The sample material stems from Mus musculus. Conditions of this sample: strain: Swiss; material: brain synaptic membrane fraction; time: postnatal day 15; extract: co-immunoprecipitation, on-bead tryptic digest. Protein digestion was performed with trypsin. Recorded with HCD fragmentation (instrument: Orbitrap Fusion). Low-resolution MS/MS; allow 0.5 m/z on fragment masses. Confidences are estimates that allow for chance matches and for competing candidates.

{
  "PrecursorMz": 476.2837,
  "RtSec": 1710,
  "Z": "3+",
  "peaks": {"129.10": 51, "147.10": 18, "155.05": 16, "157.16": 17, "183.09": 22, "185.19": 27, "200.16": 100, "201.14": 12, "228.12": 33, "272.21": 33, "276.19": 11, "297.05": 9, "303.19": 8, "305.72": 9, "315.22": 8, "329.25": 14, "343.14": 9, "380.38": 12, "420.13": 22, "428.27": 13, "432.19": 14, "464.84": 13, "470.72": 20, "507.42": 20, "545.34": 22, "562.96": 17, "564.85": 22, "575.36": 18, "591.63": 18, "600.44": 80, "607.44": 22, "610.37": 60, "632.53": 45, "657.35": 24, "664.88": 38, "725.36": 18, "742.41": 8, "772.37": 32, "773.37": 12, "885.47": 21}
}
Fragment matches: 147.10 = y1; 303.19 = y2; 432.19 = y3; 545.34 = y4; 772.37 = y6; 885.47 = y7; 507.42 = y8^2; 564.85 = y9^2; 600.44 = y10^2; 657.35 = y11^2; 228.12 = b2; 562.96 = b10^2; 129.10 = y1-18; 200.16 = a2; 773.37 = y6 13C
Candidates, best first:
  NIADKINLIERK (high)
Theoretical neutral mass: 1425.8304 Da
Mass error: -0.8 ppm
Matched intensity: 49%
Cleavages seen: 10 of 11
From protein: DmX-like protein 2 (Dmxl2, Q8BPN8)
Residues: 1871-1882
Order not shown by the fragments: N7-L8